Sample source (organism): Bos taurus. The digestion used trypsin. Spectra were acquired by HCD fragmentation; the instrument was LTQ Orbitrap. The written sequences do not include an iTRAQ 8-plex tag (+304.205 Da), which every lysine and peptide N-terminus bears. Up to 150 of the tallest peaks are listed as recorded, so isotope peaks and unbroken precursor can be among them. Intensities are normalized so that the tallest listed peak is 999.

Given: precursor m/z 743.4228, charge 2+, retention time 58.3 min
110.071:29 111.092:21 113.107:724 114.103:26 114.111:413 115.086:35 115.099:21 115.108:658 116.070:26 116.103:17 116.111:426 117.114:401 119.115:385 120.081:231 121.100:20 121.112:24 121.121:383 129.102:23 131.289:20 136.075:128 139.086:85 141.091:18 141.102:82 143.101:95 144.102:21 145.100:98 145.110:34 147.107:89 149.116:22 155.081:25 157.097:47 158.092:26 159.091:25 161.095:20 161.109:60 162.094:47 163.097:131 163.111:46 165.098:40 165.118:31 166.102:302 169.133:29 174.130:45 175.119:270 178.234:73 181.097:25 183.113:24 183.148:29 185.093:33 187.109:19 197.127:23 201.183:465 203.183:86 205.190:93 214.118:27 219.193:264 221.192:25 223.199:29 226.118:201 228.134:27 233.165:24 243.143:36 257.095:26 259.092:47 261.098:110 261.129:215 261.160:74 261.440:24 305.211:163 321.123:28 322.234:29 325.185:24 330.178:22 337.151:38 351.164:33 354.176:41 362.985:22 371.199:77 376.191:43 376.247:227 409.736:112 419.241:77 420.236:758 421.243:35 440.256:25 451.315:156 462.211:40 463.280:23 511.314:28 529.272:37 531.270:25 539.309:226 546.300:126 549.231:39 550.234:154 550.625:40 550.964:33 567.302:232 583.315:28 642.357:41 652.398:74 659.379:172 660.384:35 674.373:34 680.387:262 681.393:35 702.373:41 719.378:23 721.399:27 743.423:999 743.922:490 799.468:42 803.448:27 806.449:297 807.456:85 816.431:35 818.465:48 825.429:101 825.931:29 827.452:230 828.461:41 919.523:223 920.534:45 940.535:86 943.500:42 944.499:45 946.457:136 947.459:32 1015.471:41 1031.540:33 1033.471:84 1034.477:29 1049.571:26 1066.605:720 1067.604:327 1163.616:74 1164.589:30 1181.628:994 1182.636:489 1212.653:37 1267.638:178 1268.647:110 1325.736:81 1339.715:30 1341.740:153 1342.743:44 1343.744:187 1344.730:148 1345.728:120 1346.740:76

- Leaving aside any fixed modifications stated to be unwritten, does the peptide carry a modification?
  No, none to report.

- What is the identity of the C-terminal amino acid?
  Arginine (R).

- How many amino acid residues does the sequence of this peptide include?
  10 residues.

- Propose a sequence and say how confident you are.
  DFLFLGTNVR
ID confidence: 0.99
Not ruled out: none

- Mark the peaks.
  reporter ion = 113.11, reporter ion = 114.10, reporter ion = 114.11, reporter ion = 115.11, reporter ion = 116.10, reporter ion = 116.11, reporter ion = 117.11, reporter ion = 119.12, reporter ion = 121.11, reporter ion = 121.12, y1-NH3 = 158.09, y1 = 175.12, cleaved tag = 305.21, y3-NH3 = 371.20, b1 = 420.24, b1 13C = 421.24, y5-NH3 = 529.27, a2 = 539.31, y5 = 546.30, b2 = 567.30, y6-NH3 = 642.36, a3 = 652.40, y6 = 659.38, y6 13C = 660.38, b3 = 680.39, b3 13C = 681.39, y7 = 806.45, y7 13C = 807.46, b4 = 827.45, b4 13C = 828.46, y8 = 919.52, y8 13C = 920.53, b5 = 940.54, y9-NH3 = 1049.57, y9 = 1066.61, y9 13C = 1067.60, b8 = 1212.65